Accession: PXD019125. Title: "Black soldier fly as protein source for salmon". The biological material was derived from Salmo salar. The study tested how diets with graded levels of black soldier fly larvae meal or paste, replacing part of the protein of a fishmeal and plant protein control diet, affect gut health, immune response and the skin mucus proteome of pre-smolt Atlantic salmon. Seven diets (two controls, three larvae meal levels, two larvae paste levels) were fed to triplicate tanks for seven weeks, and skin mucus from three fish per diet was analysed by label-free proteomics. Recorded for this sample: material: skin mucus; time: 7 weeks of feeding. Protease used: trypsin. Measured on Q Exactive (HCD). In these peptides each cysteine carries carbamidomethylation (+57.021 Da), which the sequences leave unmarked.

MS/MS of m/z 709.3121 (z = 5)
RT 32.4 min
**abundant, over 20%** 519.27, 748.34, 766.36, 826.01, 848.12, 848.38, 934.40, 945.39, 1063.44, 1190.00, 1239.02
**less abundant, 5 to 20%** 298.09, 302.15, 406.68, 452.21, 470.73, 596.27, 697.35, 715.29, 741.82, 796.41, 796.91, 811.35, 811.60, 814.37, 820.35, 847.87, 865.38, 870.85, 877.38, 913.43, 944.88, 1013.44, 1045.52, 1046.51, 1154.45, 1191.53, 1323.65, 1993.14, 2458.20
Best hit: GPFAQCHAVVPPQEHFEECMKEGEGGDALCR (fairly confident, 90%)
Chemical formula: C149H224N44O49S4
Precursor error: -0.9 ppm
Share of listed intensity explained: 52%
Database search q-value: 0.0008
Order not shown by the fragments: G1-F3, A4-V10, P12-F16, C19-M20, G25-D27, A28-R31
Matched peaks:
ion	m/z
y(4)	519.27
y(7)	748.34
y(8)	877.38
y(9)	934.40
y(10)	1063.44
y(11)	1191.53
y(11)²⁺	596.27
y(13)²⁺	741.82
y(15)²⁺	870.85
y(20)²⁺	1190.00
y(21)³⁺	826.01
b(3)	302.15
int. CH	298.09
int. PPQE	452.21